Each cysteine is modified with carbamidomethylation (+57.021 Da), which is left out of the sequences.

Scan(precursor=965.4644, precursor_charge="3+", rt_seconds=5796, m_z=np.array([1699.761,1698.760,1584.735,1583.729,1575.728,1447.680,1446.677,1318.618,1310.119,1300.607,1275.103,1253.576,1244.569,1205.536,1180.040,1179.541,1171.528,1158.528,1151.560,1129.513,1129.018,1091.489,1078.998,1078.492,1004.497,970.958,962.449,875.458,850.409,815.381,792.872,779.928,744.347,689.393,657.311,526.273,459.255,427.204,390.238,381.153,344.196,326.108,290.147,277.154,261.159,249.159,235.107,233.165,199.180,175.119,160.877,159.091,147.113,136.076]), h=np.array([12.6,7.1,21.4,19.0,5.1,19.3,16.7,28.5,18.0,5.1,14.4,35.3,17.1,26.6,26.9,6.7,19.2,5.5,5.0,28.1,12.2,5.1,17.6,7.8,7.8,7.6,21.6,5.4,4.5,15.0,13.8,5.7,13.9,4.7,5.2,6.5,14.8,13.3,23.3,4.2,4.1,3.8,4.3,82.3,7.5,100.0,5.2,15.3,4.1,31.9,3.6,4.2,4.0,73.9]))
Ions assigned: 175.119 [y1 +R], 290.147 [y2 +D], 427.204 [y3 +H], 526.273 [y4 +V], 657.311 [y5 +M], 744.347 [y6 +S], 815.381 [y7 +A], 962.449 [y8 +F], 1091.489 [y9 +E], 1205.536 [y10 +N], 1318.618 [y11 +I], 1446.677 [y12 +Q], 1583.729 [y13 +H], 1698.760 [y14 +D], 1078.492 [y18^2+], 1129.018 [y19^2+ +T], 1179.541 [y20^2+ +T], 277.154 [b2 +YL], 390.238 [b3 +L], 1300.607 [y11-H2O], 1244.569 [y21-NH3^2+], 249.159 [a2], 1447.680 [p^2+], 233.165 [int(LF-CO)], 261.159 [int(LF)], 381.153 [int(QDH)], 136.076 [imm. Y], 1078.998 [y18^2+ isotope], 1129.513 [y19^2+ isotope], 1584.735 [y13 isotope], 1699.761 [y14 isotope]
Rank 1: YLLFTTSELQDHQINEFASMVHDR
Estimated confidence: 99%
Modifications: none | Formula: C128H192N34O41S | Monoisotopic mass: 2893.3705 Da | Intensity explained: 75% | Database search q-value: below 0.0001 | Measured neutral mass: 2893.371 Da

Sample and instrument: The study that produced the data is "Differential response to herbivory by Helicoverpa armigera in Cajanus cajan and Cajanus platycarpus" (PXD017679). The sample under study is from Cajanus cajan. Recorded for this sample: material: leaf. Cleaved with trypsin. The experiment used Q Exactive HF as its mass spectrometer.